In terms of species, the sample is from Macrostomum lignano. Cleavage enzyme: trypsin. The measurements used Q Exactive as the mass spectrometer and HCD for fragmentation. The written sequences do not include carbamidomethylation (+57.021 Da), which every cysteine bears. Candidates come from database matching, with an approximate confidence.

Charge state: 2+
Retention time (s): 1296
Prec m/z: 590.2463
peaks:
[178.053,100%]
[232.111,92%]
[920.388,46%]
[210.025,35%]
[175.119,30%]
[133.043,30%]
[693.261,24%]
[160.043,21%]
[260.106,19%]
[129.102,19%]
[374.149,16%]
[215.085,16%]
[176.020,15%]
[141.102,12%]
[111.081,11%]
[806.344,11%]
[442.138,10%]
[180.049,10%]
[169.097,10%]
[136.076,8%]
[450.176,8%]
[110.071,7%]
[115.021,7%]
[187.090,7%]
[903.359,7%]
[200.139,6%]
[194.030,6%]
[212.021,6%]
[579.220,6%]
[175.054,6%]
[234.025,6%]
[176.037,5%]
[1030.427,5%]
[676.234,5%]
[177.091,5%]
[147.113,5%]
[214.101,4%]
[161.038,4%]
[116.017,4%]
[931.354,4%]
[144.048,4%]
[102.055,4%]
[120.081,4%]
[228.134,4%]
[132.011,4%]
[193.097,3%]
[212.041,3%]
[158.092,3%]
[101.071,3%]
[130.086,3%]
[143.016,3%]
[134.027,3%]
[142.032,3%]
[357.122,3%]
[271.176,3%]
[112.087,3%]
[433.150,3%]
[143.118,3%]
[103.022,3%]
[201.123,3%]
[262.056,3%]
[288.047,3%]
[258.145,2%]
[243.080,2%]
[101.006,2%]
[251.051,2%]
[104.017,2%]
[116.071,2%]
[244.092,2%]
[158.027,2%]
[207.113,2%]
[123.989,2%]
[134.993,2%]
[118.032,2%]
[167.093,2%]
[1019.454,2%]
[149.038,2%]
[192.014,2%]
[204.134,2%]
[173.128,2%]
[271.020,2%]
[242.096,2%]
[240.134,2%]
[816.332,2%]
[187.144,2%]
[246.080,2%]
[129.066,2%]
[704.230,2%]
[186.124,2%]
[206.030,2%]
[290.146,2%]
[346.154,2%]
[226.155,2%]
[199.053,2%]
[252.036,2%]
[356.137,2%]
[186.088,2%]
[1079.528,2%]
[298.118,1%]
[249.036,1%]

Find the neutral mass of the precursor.
1178.478 Da, calculated as (m/z − 1.00728) × 2.

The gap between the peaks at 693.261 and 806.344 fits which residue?
The peaks are 113.083 apart, matching leucine or isoleucine (L/I) with residue mass 113.084.

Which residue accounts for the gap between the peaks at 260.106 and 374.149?
Spacing 114.043 -> asparagine (N), residue mass 114.043.

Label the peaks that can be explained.
- E immonium, 102.06
- R-NH3 immonium, 112.09
- a(1), 133.04
- y(1)-NH3, 158.09
- y(1), 175.12
- a(2), 232.11
- b(2)-H2O, 242.10
- b(2), 260.11
- y(2), 290.15
- a(3), 346.15
- b(3)-H2O, 356.14
- b(3)-NH3, 357.12
- b(3), 374.15
- y(3)-NH3, 433.15
- y(3), 450.18
- y(4), 579.22
- y(5)-NH3, 676.23
- y(5), 693.26
- y(6), 806.34
- y(7)-NH3, 903.36
- y(7), 920.39
- y(8), 1019.45

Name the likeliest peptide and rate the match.
#1 CVNINECDR (confidence 99%)

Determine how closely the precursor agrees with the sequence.
Calculated m/z 590.2477 implies an error of -2.4 ppm.